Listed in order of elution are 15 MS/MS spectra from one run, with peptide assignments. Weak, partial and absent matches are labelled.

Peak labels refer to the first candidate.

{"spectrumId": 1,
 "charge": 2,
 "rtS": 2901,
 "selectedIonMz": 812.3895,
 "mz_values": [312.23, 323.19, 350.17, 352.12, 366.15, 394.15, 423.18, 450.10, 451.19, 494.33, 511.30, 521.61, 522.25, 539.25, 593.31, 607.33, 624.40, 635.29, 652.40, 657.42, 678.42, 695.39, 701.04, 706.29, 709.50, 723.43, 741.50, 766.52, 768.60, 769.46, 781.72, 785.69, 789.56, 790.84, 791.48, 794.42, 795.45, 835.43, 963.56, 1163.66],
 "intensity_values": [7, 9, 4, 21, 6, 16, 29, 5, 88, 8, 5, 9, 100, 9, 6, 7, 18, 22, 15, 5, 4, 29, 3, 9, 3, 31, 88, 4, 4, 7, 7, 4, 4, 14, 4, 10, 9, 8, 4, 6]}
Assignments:
  835.43 y7
  539.25 y9 2+ +IQ
  1163.66 y10 +S
  789.56 b7
Proposed peptides:
1. [+43.0058]-TSTKSIQSDLDEEK (outside chance)
Measured neutral mass: 1622.764 Da

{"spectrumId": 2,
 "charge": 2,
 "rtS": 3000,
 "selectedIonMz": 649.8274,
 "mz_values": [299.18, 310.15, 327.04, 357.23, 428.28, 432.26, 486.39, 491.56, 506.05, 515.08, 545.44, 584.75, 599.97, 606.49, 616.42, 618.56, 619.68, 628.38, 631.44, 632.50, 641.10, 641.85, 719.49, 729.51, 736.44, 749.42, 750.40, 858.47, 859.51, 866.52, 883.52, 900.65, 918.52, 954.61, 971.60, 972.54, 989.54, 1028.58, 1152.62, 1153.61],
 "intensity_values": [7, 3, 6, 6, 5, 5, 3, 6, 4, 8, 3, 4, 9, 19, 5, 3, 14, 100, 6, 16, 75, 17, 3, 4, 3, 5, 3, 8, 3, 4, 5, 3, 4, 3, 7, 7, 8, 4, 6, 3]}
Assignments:
  310.15 y2 +YK
  736.44 y6
  883.52 y7 +F
  918.52 b8
  989.54 b9 +A
  1152.62 b10 +Y
  866.52 y7-NH3
  299.18 b3-H2O
  545.44 b5-H2O
  971.60 b9-H2O
  972.54 b9-NH3
  641.10 p-H2O 2+
  1153.61 b10 13C
Proposed peptides:
1. [+43.0058]-SGEVFRAQAYK (favoured)
Measured neutral mass: 1297.640 Da

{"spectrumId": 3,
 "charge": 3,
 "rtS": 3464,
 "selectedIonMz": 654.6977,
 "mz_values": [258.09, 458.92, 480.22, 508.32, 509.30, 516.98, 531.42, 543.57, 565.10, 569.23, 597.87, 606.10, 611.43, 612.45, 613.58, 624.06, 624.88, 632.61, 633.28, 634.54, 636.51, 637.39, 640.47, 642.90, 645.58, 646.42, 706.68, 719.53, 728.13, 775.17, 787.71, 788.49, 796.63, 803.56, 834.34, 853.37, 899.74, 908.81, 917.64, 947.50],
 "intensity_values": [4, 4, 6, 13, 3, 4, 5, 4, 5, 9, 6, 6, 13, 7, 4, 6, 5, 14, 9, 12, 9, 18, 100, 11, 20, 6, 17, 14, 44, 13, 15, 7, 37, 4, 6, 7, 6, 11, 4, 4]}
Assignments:
  632.61 y5
  803.56 y6 +K[+43.0058]
  458.92 y7 2+ +I
  565.10 y9 2+ +IV
  728.13 y12 2+ +PND
  796.63 y13 2+ +H
  853.37 y14 2+ +I
  569.23 y14 3+
  917.64 y15 2+ +E
  258.09 b3 +GAE
  719.53 b7
  834.34 b8 +D
  947.50 b9 +I
  787.71 y13-H2O 2+
  508.32 b5 or y8 2+
  908.81 b16 2+ or y15-H2O 2+
Proposed peptides:
1. GAEIHPNDIVIK[+43.0058]ERTVK (probable)
Protein's organism: Bacillus subtilis
Measured neutral mass: 1961.071 Da
Stretches of unproven order: G1-A2, P6-N7, E13-K17

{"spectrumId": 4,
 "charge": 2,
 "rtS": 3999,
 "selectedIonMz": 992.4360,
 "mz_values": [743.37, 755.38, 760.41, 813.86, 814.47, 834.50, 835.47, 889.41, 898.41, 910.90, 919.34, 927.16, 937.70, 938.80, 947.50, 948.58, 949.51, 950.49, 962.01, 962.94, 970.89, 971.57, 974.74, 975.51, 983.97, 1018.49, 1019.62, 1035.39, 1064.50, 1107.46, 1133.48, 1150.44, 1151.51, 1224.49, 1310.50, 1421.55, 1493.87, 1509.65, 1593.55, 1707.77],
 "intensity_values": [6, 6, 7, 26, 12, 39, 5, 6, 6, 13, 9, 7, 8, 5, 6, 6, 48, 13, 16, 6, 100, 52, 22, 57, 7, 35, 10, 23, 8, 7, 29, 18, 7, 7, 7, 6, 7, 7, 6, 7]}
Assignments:
  834.50 y7
  949.51 y8 +D
  1064.50 y9 +D
  1224.49 y10 +C[+57.0215]
  813.86 y13 2+ +FRV
  760.41 b6
  1035.39 b8 +C[+57.0215]D
  1150.44 b9 +D
  1310.50 b10 +C[+57.0215]
  1509.65 b12 +QA
  755.38 b12 2+
  919.34 b15 2+ +TNI
  743.37 b6-NH3
  1018.49 b8-NH3
  1133.48 b9-NH3
  1421.55 b11-NH3
  1593.55 b13-NH3
  1707.77 b14-NH3
  835.47 y7 13C
  950.49 y8 13C
  1019.62 b8-NH3 13C
  1151.51 b9 13C
Proposed peptides:
1. [+43.0058]-ANEFRVC[+57.0215]DDC[+57.0215]QATNIK (favoured)
Measured neutral mass: 1982.857 Da

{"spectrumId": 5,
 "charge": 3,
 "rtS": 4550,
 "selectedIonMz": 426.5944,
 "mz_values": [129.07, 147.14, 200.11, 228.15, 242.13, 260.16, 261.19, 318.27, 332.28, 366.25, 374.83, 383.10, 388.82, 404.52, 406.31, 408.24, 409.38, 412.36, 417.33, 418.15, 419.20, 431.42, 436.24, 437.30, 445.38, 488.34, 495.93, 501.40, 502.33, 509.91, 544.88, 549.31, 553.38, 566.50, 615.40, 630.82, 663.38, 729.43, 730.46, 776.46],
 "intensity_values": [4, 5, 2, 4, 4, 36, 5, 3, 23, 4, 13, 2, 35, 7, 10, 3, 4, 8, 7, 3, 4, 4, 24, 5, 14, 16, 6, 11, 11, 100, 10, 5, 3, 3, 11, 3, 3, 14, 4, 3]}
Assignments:
  147.14 y1 +K
  260.16 y2 +I
  502.33 y4 +LE
  615.40 y5 +I
  729.43 y6 +N
  200.11 b1 +[+43.0058]-R
  436.24 b3 +VH
  549.31 b4 +I
  663.38 b5 +N
  332.28 b5 2+
  776.46 b6 +I
  388.82 b6 2+
  445.38 b7 2+ +L
  509.91 b8 2+ +E
  566.50 b9 2+ +I
  129.07 y1-H2O
  242.13 y2-H2O
  419.20 b3-NH3
  408.24 a3
  437.30 b3 13C
  730.46 y6 13C
Proposed peptides:
1. [+43.0058]-RVHINILEIK (probable)
Protein's organism: Bacillus subtilis
Measured neutral mass: 1276.761 Da
Stretches of unproven order: V2-H3

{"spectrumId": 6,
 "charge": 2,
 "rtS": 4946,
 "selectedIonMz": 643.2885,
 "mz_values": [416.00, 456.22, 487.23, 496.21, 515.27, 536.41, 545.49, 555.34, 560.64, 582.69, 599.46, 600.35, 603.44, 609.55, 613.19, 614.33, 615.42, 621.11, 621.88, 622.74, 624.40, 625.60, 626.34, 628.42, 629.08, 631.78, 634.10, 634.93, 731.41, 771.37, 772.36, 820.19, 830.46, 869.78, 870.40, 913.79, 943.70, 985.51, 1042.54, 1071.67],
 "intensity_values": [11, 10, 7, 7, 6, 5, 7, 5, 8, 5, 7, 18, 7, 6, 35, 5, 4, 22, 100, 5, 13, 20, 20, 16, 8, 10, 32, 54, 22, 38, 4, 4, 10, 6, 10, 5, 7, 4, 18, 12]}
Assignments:
  496.21 y4
  624.40 y5 +Q
  771.37 y6 +F
  870.40 y7 +V
  985.51 y8 +D
  1042.54 y9 +G
  416.00 b4
  515.27 b5 +V
  487.23 a5
  634.10 p-H2O 2+
Proposed peptides:
1. [+57.0215]-ADGDVFQDFSK (favoured)
2. AD[+57.0215]GDVFQDFSK (outside chance)
The fragments leave the site open.
Measured neutral mass: 1284.562 Da

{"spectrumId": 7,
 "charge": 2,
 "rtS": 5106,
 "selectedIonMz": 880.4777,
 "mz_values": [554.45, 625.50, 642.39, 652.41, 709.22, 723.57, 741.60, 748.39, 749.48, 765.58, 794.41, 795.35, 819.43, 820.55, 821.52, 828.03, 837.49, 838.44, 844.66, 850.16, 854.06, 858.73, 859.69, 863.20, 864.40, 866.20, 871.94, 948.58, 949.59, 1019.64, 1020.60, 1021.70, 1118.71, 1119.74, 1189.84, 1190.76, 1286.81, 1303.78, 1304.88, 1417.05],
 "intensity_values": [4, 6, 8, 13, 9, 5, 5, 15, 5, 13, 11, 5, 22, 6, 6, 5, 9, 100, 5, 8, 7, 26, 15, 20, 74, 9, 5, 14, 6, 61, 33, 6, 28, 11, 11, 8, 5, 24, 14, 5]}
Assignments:
  748.39 y6
  819.43 y7 +A
  948.58 y8 +E
  1019.64 y9 +A
  1118.71 y10 +V
  1189.84 y11 +A
  1303.78 y12 +N
  652.41 y12 2+
  709.22 y13 2+ +I
  765.58 y14 2+ +L
  642.39 b6
  741.60 b7 +V
  1286.81 y12-NH3
  554.45 b5-NH3
  625.50 b6-NH3
  723.57 b7-H2O
  749.48 y6 13C
  820.55 y7 13C
  949.59 y8 13C
  1020.60 y9 13C
  1119.74 y10 13C
  1190.76 y11 13C
  1304.88 y12 13C
Proposed peptides:
1. TELINAVAEASE[+57.0215]LSKK (uncertain)
2. TELINAVAEASELSK[+57.0215]K (outside chance)
The fragments leave the site open.
Measured neutral mass: 1758.941 Da

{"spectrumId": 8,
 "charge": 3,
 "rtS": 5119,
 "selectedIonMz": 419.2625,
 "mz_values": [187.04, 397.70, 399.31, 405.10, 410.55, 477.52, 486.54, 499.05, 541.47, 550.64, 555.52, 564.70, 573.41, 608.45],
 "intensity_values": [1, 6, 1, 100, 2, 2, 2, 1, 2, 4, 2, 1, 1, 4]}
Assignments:
  573.41 y5
  550.64 y9 2+
  477.52 y8-H2O 2+
Proposed peptides:
1. [+43.0058]-LKREIAEILK (outside chance)
Measured neutral mass: 1254.766 Da

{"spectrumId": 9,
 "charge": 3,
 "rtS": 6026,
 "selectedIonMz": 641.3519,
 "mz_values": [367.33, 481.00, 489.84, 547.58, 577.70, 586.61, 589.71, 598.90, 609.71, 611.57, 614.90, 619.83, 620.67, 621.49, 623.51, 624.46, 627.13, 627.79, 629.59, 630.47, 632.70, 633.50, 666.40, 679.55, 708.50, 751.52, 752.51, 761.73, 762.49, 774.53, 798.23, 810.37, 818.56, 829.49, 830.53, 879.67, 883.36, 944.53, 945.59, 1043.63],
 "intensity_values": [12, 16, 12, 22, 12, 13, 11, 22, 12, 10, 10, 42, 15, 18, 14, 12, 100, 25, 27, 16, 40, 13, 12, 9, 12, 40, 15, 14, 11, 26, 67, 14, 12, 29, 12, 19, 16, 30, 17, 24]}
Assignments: none
Proposed peptides: unidentified
Measured neutral mass: 1921.034 Da

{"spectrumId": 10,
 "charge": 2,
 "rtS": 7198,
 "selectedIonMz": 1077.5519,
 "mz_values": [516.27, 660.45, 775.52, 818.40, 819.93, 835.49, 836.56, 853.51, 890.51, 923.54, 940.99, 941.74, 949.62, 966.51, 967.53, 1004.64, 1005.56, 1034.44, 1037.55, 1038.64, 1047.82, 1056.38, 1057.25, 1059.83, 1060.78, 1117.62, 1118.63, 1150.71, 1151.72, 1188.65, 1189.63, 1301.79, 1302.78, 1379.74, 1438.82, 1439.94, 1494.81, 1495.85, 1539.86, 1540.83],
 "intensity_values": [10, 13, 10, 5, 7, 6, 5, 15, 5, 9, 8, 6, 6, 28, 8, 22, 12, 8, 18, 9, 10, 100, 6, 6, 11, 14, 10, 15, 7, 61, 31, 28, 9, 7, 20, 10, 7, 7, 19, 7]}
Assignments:
  660.45 y6
  775.52 y7 +D
  890.51 y8 +D
  1004.64 y9 +N
  1117.62 y10 +I
  1188.65 y11 +A
  1301.79 y12 +I
  1438.82 y13 +H
  1539.86 y14 +T
  819.93 y15 2+ +V
  940.99 y17 2+ +LE
  516.27 b4
  853.51 b7 +VTH
  966.51 b8 +I
  1037.55 b9 +A
  1150.71 b10 +I
  1379.74 b12 +ND
  1494.81 b13 +D
  835.49 b7-H2O
  967.53 b8 13C
  1005.56 y9 13C
  1038.64 b9 13C
  1118.63 y10 13C
  1151.72 b10 13C
  1189.63 y11 13C
  1302.78 y12 13C
  1439.94 y13 13C
  1495.85 b13 13C
  1540.83 y14 13C
Proposed peptides:
1. [+43.0058]-TELEVTHIAINDDTIEGLK (favoured)
Measured neutral mass: 2153.089 Da

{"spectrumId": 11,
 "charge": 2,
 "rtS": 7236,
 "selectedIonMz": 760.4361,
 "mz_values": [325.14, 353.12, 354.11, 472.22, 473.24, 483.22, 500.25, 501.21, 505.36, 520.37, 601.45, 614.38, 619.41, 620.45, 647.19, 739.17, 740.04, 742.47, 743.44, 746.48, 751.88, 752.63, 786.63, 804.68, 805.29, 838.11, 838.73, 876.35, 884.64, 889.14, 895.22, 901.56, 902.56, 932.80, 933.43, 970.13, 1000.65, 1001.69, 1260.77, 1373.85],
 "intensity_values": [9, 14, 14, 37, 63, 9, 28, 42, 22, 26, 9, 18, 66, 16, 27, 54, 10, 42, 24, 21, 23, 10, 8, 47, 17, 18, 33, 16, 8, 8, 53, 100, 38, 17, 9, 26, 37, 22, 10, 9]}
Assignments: none
Proposed peptides: unknown
Measured neutral mass: 1518.858 Da

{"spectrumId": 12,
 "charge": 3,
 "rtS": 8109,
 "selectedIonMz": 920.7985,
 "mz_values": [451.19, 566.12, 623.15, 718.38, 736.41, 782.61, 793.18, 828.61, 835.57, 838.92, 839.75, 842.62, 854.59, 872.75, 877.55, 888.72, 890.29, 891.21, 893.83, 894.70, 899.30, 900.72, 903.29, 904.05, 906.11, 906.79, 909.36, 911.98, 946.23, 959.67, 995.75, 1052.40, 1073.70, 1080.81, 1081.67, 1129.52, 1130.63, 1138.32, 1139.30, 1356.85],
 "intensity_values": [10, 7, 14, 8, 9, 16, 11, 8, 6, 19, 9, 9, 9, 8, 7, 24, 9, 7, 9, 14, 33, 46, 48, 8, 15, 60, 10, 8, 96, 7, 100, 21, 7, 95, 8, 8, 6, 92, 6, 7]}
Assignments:
  718.38 y12 2+
  782.61 y13 2+ +Q
  838.92 y14 2+ +L
  888.72 y15 2+ +V
  946.23 y16 2+ +D
  995.75 y17 2+ +V
  1052.40 y18 2+ +L
  1080.81 y19 2+ +G
  1138.32 y20 2+ +D
  894.70 b16 2+
Proposed peptides:
1. [+43.0058]-EANKDGLVDVLQGEYNLLNREAEK (outside chance)
2. EANK[+43.0058]DGLVDVLQGEYNLLNREAEK (outside chance)
The fragments leave the site open.
Measured neutral mass: 2759.374 Da

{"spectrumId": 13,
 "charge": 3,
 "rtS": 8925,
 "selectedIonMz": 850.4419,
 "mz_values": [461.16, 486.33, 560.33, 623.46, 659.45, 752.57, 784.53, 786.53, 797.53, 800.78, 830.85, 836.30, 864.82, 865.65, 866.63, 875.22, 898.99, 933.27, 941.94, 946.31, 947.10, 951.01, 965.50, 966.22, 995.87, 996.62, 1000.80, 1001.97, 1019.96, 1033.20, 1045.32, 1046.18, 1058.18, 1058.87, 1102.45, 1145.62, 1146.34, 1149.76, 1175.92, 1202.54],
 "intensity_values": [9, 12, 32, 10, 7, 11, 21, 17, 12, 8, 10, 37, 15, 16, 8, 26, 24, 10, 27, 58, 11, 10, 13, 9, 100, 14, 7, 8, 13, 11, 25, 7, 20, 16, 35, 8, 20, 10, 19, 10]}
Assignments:
  486.33 y4
  623.46 y5 +H
  752.57 y6 +E
  865.65 y7 +L
  1149.76 y10 +NGI
  800.78 y14 2+
  836.30 y15 2+ +A
  864.82 y16 2+ +G
  946.31 y17 2+ +Y
  995.87 y18 2+ +V
  1045.32 y19 2+ +V
  1102.45 y20 2+ +N
  1175.92 y21 2+ +F
  784.53 y21 3+
  461.16 b4
  560.33 b5 +V
  659.45 b6 +V
  786.53 b15 2+
  1145.62 b21 2+
  1202.54 b11 or b22 2+
  866.63 y7 13C
Proposed peptides:
1. [+43.0058]-GVFNVVYGAHDVVNGILEHPEIK (probable)
Protein's organism: Bacillus subtilis
Measured neutral mass: 2548.304 Da
Stretches of unproven order: G1-V2, H10-V13, N14-G15, P20-E21, I22-K23

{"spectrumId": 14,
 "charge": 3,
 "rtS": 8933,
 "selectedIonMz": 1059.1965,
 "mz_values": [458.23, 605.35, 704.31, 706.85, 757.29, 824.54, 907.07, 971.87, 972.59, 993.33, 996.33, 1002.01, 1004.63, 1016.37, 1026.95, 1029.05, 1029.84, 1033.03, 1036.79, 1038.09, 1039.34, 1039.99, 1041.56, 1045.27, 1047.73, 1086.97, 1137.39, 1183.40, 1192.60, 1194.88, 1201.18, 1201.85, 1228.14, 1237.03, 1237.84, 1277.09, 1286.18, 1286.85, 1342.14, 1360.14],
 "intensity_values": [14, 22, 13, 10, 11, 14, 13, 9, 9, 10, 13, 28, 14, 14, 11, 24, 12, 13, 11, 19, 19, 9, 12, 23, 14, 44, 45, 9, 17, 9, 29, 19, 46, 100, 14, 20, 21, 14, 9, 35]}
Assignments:
  1029.05 y17 2+
  1086.97 y18 2+ +D
  1137.39 y19 2+ +T
  1201.18 y20 2+ +Q
  1237.03 y21 2+ +A
  1286.18 y22 2+ +V
  1360.14 y23 2+ +F
  907.07 y23 3+
  1002.01 y26 3+ +DGI
  458.23 b4
  605.35 b5 +F
  704.31 b6 +V
  1004.63 b9 +AQT
  757.29 y13 2+ or b7-H2O
Proposed peptides:
1. [+43.0058]-EDGIFVAQTDNPWFTPELITNVQRDVK (uncertain)
Measured neutral mass: 3174.568 Da

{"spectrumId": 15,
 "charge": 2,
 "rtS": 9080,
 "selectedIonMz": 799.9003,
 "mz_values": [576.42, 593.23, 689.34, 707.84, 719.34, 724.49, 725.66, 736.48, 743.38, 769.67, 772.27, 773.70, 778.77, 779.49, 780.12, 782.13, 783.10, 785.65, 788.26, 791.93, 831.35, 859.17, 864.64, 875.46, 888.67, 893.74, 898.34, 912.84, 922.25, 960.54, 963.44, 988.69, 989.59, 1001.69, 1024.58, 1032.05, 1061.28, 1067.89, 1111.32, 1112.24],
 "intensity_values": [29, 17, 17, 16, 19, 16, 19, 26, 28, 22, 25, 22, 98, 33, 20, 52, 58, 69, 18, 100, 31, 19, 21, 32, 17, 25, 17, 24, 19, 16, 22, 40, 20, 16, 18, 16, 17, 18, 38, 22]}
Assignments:
  576.42 y5
  689.34 y6 +I
  875.46 y8 +DA
  988.69 y9 +I
  724.49 b6
  593.23 b5-H2O
  989.59 y9 13C
Proposed peptides:
1. [+43.0058]-SVMSYIDAINLAMK (outside chance)
Measured neutral mass: 1597.786 Da

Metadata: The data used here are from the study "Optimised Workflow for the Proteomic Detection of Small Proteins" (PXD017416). Sample species: Bacillus subtilis subsp. subtilis str. 168. The sample: strain: 168 trp+; material: cells; extract: Lys-C digest; method: LTQ Orbitrap Elite, CID. Method used for fragmentation: CID. Fragment m/z values are accurate only to about 0.5.